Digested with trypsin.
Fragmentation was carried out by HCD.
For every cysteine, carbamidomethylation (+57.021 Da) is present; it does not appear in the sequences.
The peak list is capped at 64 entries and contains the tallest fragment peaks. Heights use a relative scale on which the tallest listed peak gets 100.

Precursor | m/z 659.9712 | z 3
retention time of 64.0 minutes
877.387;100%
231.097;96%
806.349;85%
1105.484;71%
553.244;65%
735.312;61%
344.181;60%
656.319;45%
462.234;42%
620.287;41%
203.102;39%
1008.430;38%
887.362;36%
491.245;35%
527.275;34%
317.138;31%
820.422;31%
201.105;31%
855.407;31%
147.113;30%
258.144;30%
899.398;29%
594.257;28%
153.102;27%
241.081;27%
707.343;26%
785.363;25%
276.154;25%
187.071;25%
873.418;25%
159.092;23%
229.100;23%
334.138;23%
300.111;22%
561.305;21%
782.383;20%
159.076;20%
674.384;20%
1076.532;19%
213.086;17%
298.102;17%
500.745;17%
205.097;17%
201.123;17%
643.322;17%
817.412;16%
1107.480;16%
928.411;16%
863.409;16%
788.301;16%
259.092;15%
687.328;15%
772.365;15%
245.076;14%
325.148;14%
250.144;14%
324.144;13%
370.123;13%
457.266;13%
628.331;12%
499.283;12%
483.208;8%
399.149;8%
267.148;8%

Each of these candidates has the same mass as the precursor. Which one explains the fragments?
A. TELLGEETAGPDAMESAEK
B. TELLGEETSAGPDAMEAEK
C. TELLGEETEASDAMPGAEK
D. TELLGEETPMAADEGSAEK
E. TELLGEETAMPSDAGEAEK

It's D: TELLGEETPMAADEGSAEK.

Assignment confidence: 0.99
Matched peaks: 147.113 is y1, 159.076 is SA internal, 187.071 is GE internal, 201.105 is PM-CO internal, 203.102 is a2, 213.086 is b2-H2O, 229.100 is PM internal, 231.097 is b2, 241.081 is EE-H2O internal, 245.076 is DE internal, 258.144 is y2-H2O, 259.092 is EE internal, 276.154 is y2, 344.181 is b3, 457.266 is b4, 491.245 is y5, 553.244 is y11²⁺, 620.287 is y6, 643.322 is b6, 735.312 is y7, 772.365 is b7, 806.349 is y8, 855.407 is b8-H2O, 873.418 is b8, 877.387 is y9, 1008.430 is y10, 1105.484 is y11
Likely also present: CRPLEENTADNEKECIIVWEK, 4+, precursor 659.06. Ions: 317.138 is b2, 462.234 is y3, 527.275 is b4, 561.305 is y4, 656.319 is b5, 674.384 is y5, 785.363 is b6, 899.398 is b7